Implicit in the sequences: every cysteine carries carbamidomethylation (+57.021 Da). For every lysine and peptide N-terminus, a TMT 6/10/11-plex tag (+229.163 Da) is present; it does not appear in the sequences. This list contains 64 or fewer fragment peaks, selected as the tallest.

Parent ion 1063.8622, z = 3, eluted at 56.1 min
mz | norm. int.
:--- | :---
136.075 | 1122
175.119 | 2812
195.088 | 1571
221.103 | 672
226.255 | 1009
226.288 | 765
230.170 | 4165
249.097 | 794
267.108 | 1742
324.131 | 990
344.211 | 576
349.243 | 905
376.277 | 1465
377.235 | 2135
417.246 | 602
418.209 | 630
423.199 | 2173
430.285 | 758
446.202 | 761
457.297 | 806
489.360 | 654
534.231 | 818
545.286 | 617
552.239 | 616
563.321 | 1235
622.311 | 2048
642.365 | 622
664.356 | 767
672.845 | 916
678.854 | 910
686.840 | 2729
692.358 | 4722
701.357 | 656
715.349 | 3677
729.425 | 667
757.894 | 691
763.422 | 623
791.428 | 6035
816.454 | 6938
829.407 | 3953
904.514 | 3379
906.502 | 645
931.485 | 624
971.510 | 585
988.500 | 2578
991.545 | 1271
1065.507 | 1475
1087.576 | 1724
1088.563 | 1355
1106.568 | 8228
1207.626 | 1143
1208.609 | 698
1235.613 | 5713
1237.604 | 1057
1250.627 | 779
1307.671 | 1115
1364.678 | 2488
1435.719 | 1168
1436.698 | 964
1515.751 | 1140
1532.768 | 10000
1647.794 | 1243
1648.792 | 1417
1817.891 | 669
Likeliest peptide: FWEVISDEHGIDPAGGYVGDSALQLER
Assignment confidence: 99%
Alternative assignments: none close
Molecular formula: C140[13C]4H214N35[15N]O46
Precursor error: +0.9 ppm
Bonds covered: 23 of 26
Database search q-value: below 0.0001
Source protein: Tubulin beta-6 chain (TUBB6, Q9BUF5)
Residues: 20-46
Taxon: Homo sapiens
Precursor neutral mass: 3188.565 Da
Marked peaks: 136.075 -> imm(Y), 175.119 -> y1, 195.088 -> internal-HG, 230.170 -> cleaved tag, 249.097 -> internal-EH-H2O, 267.108 -> internal-EH, 324.131 -> internal-EHG, 349.243 -> a1, 377.235 -> b1, 417.246 -> y3, 423.199 -> internal-HGID, 446.202 -> internal-PAGGY, 563.321 -> b2, 686.840 -> b9 2+, 692.358 -> b3, 715.349 -> b10 2+, 729.425 -> y6, 791.428 -> b4, 816.454 -> y7, 829.407 -> b12 2+, 904.514 -> b5, 931.485 -> y8, 988.500 -> y9, 991.545 -> b6, 1087.576 -> y10, 1088.563 -> b7-H2O, 1106.568 -> b7, 1207.626 -> a8, 1235.613 -> b8, 1250.627 -> y11, 1307.671 -> y12, 1364.678 -> y13, 1435.719 -> y14, 1515.751 -> y15-NH3, 1532.768 -> y15, 1647.794 -> y16, 1648.792 -> y16 M+1, 1817.891 -> y18

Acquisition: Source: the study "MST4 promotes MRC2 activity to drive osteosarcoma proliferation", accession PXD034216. The sample was prepared from Homo sapiens. The sample: strain: SaOS-2; material: osteosarcoma cells; tmt mix: MST4 overexpression and empty vector control, three replicates each. The protease here was trypsin. Acquisition: HCD on Orbitrap Fusion.